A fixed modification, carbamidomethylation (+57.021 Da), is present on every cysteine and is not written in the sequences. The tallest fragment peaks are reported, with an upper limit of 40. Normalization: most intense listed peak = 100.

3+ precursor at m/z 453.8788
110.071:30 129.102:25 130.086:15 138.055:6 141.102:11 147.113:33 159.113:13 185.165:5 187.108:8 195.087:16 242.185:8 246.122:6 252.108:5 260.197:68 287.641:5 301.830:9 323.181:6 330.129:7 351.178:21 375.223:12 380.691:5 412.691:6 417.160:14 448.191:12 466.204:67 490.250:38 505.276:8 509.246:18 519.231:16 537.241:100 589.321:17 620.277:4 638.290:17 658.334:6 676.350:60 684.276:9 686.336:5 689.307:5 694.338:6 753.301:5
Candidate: HGGVDAM(+15.99)SVDDLK
ID confidence: 99%
Next best: n/a
PTMs: oxidation on M7; Molecular formula: C55H90N16O22S; Monoisotopic mass: 1358.6136 Da; Error: +0.7 ppm; Explained intensity: 87%; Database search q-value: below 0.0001; From protein: Ribosomal protein (SMACR_06705, A0A8S8ZX73); Position in protein: 79-91; Organism: Sordaria macrospora; Measured neutral mass: 1358.615 Da; Order not shown by the fragments: H1-G2
Annotated peaks: 110.071: H immonium; 129.102: y1-H2O+; 130.086: y1-NH3+; 147.113: y1+; 159.113: internal-SV-CO; 187.108: internal-SV; 195.087: b2+; 242.185: y2-H2O+; 252.108: b3+; 260.197: y2+; 323.181: a4+; 330.129: internal-VDD; 351.178: b4+; 375.223: y3+; 417.160: internal-SVDD; 448.191: b5-H2O+; 466.204: b5+; 490.250: y4+; 509.246: a6+; 519.231: b6-H2O+; 537.241: b6+; 589.321: y5+; 620.277: b7-CH4SO+; 658.334: y6-H2O+; 676.350: y6+; 684.276: b7+; 753.301: b8-H2O+

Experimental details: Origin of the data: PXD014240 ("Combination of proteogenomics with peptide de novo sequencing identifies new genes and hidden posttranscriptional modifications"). The analysed material came from Sordaria macrospora. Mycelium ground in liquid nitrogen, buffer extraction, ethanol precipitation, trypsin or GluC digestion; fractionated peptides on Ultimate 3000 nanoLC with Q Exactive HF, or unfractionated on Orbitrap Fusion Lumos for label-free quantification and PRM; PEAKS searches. The sample: strain: R19027 (wild type); genotype: wild type; genome: PRJNA391581; material: mycelium; time: 7 days; medium: BMM liquid medium; method: trypsin digestion, pH 8. Digestion was done with trypsin.